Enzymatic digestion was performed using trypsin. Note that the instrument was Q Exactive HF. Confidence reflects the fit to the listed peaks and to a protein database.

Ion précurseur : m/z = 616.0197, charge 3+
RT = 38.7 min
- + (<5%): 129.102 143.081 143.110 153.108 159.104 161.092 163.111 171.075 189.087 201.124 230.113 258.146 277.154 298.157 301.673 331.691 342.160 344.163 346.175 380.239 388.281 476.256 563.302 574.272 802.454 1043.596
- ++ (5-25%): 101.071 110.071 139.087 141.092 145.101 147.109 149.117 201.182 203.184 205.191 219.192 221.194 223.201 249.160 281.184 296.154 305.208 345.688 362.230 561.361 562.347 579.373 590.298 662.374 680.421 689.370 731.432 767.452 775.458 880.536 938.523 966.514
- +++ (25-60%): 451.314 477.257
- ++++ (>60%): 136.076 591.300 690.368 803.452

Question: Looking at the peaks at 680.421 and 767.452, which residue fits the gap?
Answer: Subtraction gives 87.031, which matches the residue mass of serine (S) (87.032).

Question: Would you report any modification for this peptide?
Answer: The answer is yes: an iTRAQ 8-plex tag on the N-terminus, deamidation on N2 and an iTRAQ 8-plex tag on K11.

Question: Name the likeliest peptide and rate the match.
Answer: [iTRAQ8plex]-GN[Deamidated]NVLYISTQK[iTRAQ8plex] (0.98)

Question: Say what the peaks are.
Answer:
m/z 101.071: Q immonium
m/z 136.076: Y immonium
m/z 161.092: ST-28 internal
m/z 171.075: ST-18 internal
m/z 189.087: ST internal
m/z 230.113: TQ internal
m/z 249.160: LY-28 internal
m/z 277.154: LY internal
m/z 362.230: b_1
m/z 451.314: y_1
m/z 477.257: b_2
m/z 561.361: y_2-18
m/z 562.347: y_2-17
m/z 563.302: a_3
m/z 574.272: b_3-17
m/z 579.373: y_2
m/z 591.300: b_3
m/z 662.374: a_4
m/z 680.421: y_3
m/z 690.368: b_4
m/z 767.452: y_4
m/z 775.458: a_5
m/z 803.452: b_5
m/z 880.536: y_5
m/z 938.523: a_6
m/z 966.514: b_6
m/z 1043.596: y_6

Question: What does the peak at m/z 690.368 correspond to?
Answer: The peak at m/z 690.368 comes from b_4, that is, the first 4 residues (GNNV), charge 1+.

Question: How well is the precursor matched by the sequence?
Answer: Compared with the calculated m/z (616.0225), the error amounts to -4.6 ppm.

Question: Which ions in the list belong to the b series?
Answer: b1, b2, b3, b4, b5 and b6.